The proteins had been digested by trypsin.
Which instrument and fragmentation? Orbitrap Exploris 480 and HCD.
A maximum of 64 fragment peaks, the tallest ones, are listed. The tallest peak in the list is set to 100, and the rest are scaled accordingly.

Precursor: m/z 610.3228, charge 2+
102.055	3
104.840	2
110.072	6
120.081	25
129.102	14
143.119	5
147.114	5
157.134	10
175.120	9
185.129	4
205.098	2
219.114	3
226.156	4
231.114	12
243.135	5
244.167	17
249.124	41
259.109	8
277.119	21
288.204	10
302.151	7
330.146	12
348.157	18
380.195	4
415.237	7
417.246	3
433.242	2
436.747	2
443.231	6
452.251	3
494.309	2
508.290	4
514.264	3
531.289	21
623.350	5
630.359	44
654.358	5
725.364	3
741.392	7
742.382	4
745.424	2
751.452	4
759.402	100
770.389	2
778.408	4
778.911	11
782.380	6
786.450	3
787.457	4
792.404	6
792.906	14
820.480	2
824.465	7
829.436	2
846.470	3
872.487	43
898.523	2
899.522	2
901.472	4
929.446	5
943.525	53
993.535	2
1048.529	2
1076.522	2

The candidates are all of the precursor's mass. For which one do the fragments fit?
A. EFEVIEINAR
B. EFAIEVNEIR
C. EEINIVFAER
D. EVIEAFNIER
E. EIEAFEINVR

B
b and y ion matches: 3 for A, 11 for B, 1 for C, 3 for D and 3 for E.

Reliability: 99%
Annotated peaks:
ion	m/z
a1	102.055
immonium F	120.081
internal-AI-CO	157.134
y1	175.120
internal-AI	185.129
internal-FA	219.114
internal-IE	243.135
a2	249.124
b2-H2O	259.109
b2	277.119
y2	288.204
b3-H2O	330.146
b3	348.157
y3	417.246
y7^2+	436.747
b4-H2O	443.231
y4-NH3	514.264
y4	531.289
y5	630.359
y6-H2O	741.392
y6-NH3	742.382
y6	759.402
y7	872.487
y8	943.525